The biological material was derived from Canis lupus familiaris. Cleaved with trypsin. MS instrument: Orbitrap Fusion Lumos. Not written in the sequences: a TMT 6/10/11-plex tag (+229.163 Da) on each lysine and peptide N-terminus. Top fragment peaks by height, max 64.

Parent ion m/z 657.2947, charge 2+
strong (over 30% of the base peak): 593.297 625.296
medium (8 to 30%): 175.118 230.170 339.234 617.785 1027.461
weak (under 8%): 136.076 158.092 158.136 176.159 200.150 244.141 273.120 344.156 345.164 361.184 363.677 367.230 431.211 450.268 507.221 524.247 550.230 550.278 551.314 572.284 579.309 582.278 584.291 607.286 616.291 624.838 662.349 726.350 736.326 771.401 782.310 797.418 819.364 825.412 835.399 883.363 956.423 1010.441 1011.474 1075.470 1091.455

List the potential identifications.
HM(ox)EM(ox)YADR
Assignment confidence: 99%

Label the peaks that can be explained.
y1 175.118, y3 361.184, y4 524.247, b1 367.230, y1-17 158.092, y2-17 273.120, y3-17 344.156, y4-17 507.221, y5-64 607.286, y6-64 736.326, y6-18 782.310, y7-64 883.363, b2-64 450.268, b3-64 579.309, b3-18 625.296, b7-64 1075.470, a1 339.234, imm(Y) 136.076, whole tag 230.170

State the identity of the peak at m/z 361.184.
The m/z 361.184 peak is y3, meaning the last 3 residues (ADR), charge 1+.

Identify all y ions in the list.
y1, y3 and y4.

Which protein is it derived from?
Acetyl-CoA carboxylase 1 (ACACA, A0A8C0RX08), residues 2141 to 2148.